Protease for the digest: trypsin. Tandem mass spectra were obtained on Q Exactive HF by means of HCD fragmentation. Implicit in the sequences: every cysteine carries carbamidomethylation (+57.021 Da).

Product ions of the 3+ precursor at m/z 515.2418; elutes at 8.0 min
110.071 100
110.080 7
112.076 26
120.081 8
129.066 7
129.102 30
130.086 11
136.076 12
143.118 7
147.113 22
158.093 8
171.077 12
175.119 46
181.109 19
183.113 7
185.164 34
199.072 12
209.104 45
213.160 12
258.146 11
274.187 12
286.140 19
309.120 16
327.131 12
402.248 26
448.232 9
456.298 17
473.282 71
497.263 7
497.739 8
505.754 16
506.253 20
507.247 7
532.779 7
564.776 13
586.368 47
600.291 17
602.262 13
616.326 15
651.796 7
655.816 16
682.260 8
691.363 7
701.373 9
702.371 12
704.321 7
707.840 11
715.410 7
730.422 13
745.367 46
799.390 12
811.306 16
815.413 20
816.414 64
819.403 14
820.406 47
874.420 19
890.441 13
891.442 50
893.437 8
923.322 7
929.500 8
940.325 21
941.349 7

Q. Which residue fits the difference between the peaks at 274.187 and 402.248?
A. The distance between the peaks is 128.061, which fits the residue mass of glutamine (Q), 128.059.

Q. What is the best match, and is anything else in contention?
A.
  ESQAHM[Oxidation]EELAQVR (very strong, 99%)

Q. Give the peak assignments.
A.
imm. H 110.071
y1-NH3 158.093
y1 175.119
b2-H2O 199.072
y2 274.187
b3-H2O 327.131
y3 402.248
y4 473.282
y9-CH4SO²⁺ 532.779
y9²⁺ 564.776
y5 586.368
y10²⁺ 600.291
y11-NH3²⁺ 655.816
b6-H2O 682.260
y12²⁺ 707.840
y6 715.410
b7-H2O 811.306

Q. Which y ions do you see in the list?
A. y1, y2, y3, y4, y5, y6, y9, y10 and y12.

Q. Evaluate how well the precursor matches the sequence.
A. Theoretical m/z = 515.2438, thus error = -3.9 ppm.

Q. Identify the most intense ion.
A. m/z 110.071 corresponds to imm. H, i.e. the immonium ion of histidine.